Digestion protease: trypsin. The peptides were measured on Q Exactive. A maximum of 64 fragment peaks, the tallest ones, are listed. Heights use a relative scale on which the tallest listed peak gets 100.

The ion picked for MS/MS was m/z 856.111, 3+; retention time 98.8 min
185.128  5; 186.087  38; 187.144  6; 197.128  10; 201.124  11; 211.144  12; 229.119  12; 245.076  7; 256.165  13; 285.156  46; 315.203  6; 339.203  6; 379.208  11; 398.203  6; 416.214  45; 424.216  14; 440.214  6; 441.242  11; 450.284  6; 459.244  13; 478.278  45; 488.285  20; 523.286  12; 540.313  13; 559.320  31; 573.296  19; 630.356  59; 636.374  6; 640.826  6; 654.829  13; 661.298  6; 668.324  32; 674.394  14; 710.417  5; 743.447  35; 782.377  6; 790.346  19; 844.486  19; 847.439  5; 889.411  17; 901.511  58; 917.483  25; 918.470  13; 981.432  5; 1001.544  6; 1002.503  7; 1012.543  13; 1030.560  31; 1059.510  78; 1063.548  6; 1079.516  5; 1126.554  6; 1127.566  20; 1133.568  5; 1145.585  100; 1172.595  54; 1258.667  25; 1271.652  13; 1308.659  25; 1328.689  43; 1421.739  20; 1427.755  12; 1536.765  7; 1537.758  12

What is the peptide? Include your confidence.
LAHGVPVGGELDYLDEGTLAAALER, 99%

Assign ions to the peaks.
488.285 [y4] | 559.320 [y5] | 630.356 [y6] | 743.447 [y7] | 844.486 [y8] | 901.511 [y9] | 1258.667 [y12] | 918.470 [y17^2+] | 185.128 [b2] | 379.208 [b4] | 478.278 [b5] | 674.394 [b7] | 917.483 [b10] | 459.244 [b10^2+] | 1030.560 [b11] | 1145.585 [b12] | 573.296 [b12^2+] | 1308.659 [b13] | 654.829 [b13^2+] | 1421.739 [b14] | 1536.765 [b15] | 1012.543 [b11-18] | 1127.566 [b12-18] | 450.284 [a5] | 197.128 [int VP] | 201.124 [int LD-28] | 229.119 [int LD] | 245.076 [int DE] | 256.165 [int LAA] | 440.214 [int PVGGE] | 1537.758 [b15 M+1]